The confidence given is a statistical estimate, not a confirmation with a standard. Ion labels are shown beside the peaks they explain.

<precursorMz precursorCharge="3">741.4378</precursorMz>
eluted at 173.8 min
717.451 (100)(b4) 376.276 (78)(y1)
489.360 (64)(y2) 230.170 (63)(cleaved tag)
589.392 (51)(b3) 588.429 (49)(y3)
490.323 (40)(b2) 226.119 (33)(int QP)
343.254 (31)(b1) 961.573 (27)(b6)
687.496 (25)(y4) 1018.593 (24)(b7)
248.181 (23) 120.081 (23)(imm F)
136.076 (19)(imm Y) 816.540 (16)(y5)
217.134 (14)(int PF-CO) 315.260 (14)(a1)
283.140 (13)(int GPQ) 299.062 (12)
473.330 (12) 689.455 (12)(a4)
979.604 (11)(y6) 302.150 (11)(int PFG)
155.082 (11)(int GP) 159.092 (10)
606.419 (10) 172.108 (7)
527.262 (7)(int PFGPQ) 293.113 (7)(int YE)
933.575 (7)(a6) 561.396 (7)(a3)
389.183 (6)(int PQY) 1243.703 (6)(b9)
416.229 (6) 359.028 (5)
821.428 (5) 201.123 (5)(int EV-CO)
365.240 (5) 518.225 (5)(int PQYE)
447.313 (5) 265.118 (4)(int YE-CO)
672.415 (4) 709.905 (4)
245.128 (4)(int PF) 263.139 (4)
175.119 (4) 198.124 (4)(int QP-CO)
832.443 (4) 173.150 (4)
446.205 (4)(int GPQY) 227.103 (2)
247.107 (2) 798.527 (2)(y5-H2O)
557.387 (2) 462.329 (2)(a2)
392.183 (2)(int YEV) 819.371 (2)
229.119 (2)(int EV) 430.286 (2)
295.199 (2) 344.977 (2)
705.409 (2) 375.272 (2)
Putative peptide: [+229.1629]-IFVQPFGPQYEVVLK[+229.1629] - 0.99
Modified residues: a TMT 6/10/11-plex tag on the N-terminus and a TMT 6/10/11-plex tag on K15; Share of listed intensity explained: 85%; Cleavages seen: 12 of 14; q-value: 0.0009; Species: Homo sapiens; Observed mass: 2221.292 Da; Residues whose order the peaks leave open: P5-F6, P8-Q9

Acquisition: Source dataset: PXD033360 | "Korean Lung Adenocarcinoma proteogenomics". Organism(s): Homo sapiens. Sample conditions: material: lung tissue; clinical group: never-smoker lung adenocarcinoma without EGFR or ALK alteration; extract: tryptic peptides, high-pH reversed-phase fraction, global proteome; fraction: 2. Protease: trypsin. Acquisition: HCD on Q Exactive.